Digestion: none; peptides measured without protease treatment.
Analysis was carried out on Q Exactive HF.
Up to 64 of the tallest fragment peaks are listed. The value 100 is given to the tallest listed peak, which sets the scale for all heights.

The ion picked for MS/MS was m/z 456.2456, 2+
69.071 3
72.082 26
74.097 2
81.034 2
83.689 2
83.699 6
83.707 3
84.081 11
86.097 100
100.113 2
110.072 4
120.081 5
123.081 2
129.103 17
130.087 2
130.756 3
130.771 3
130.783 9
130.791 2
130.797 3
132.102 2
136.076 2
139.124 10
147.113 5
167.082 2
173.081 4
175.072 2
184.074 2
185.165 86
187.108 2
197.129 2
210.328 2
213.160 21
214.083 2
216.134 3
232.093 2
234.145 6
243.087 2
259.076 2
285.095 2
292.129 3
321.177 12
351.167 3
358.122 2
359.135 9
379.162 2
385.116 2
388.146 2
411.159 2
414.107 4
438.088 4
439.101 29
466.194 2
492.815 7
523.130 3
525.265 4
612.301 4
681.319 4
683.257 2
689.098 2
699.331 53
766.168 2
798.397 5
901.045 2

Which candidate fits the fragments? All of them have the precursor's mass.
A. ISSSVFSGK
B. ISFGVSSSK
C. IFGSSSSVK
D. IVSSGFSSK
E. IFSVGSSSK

IVSSGFSSK (D). Count of matched b and y ions: 2 for A, 4 for B, 2 for C, 8 for D and 4 for E.

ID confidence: confident, 99%
Peak assignments:
72.082  immonium V
84.081  immonium K-NH3
86.097  immonium L/I
120.081  immonium F
129.103  y1-H2O
130.087  y1-NH3
147.113  y1
175.072  int. SS
185.165  a2
187.108  int. VS
213.160  b2
214.083  int. SSG-H2O
216.134  y2-H2O
232.093  int. SSG
234.145  y2
292.129  int. SGF
321.177  y3
379.162  int. SSGF
525.265  y5
612.301  y6
681.319  y7-H2O
699.331  y7
798.397  y8